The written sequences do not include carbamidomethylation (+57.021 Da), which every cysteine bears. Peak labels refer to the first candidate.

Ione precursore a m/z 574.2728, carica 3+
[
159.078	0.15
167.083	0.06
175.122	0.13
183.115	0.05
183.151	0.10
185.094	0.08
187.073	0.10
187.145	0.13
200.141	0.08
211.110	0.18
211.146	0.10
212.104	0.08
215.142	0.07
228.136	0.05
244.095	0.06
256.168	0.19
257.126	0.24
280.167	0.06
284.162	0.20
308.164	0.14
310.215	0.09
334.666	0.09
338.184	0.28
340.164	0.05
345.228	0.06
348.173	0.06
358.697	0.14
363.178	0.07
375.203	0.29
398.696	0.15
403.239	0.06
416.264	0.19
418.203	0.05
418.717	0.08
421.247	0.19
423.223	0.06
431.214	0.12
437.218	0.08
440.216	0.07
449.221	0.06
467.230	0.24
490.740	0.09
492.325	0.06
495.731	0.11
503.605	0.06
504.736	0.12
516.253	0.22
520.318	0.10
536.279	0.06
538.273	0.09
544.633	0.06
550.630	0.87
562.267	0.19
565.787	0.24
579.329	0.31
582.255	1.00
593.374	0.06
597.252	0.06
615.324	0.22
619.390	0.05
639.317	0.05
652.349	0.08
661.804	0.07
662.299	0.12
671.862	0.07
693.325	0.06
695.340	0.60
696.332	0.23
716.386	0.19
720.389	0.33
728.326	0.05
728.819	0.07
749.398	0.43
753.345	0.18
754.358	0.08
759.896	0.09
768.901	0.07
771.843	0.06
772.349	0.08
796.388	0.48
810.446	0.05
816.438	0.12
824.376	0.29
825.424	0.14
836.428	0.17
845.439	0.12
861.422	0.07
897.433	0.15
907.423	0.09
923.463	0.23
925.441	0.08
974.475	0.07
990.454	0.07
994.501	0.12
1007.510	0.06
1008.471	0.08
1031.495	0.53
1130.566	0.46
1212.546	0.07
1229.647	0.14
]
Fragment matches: 175.122 -> y1, 338.184 -> y2, 467.230 -> y3, 582.255 -> y4, 695.340 -> y5, 348.173 -> y5++, 796.388 -> y6, 398.696 -> y6++, 897.433 -> y7, 449.221 -> y7++, 187.073 -> b2, 437.218 -> b4, 597.252 -> b5, 753.345 -> b7, 824.376 -> b8, 925.441 -> b9, 440.216 -> y7-H2O++, 907.423 -> b9-H2O, 1008.471 -> b10-H2O, 504.736 -> b10-H2O++, 159.078 -> a2, 228.136 -> VGA internal, 431.214 -> TTLN(+0.98) internal
Sequence: GELHCVGATTLN(+0.98)EYR
Confidence: 99%
Error: +4.6 ppm
Explained intensity: 31%
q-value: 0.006
From protein: Chaperone protein ClpB (clpB, A0ABX6ENM8)
Protein positions: 308-322

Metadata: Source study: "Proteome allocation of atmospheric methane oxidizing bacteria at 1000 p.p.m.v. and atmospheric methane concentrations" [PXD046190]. Species listed for the study: Methylocystis rosea SV97 and Methylocapsa palsarum. Sample details: strain: MG08; material: cells from filter culture. Proteins were subjected to digestion with trypsin. The instrument was Orbitrap Exploris 480, and the fragmentation method was HCD.